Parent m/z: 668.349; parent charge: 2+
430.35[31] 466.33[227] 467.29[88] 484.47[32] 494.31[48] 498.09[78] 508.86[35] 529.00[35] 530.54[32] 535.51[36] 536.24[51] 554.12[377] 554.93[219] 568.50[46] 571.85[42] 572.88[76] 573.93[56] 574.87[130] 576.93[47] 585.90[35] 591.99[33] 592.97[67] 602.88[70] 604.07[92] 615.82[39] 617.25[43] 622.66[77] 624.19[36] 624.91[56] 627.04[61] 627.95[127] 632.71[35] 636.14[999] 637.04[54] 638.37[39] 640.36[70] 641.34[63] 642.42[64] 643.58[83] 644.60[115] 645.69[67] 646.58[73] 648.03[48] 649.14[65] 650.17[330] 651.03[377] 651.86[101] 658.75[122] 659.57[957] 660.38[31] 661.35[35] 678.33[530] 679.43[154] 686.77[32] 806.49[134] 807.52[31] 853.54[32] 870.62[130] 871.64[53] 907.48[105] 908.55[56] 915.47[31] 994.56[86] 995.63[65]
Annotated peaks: 466.33: y3 | 678.33: y5 | 806.49: y6 | 907.48: y7 | 994.56: y8 | 554.12: y9²⁺ | 604.07: y10²⁺ | 870.62: b8 | 661.35: y5-NH3 | 640.36: b6-H2O | 853.54: b8-NH3 | 659.57: parent-H2O²⁺ | 467.29: y3 isotope | 679.43: y5 isotope | 807.52: y6 isotope | 871.64: b8 isotope | 908.55: y7 isotope | 995.63: y8 isotope
ID: EVLSTKPDYQR
Estimated probability: 99%
Also possible: n/a
Modified residues: none; Molecular formula: C58H94N16O20; Bond coverage: 7 of 10; Species: Mus musculus; Observed mass: 1334.683 Da; Stretches of unproven order: P7-D8, Y9-R11

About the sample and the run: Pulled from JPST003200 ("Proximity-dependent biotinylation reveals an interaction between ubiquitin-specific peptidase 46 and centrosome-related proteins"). The sample was sourced from Mus musculus. The sample: strain: Neuro2a; material: cells; treatment: biotin; extract: streptavidin pull-down, SDS-PAGE gel slice, in-gel trypsin digest; method: nanoLC C18, LTQ-Orbitrap Velos Pro, data-dependent CID. Enzymatic digestion was performed using trypsin. Fragment tolerance: 0.5 m/z.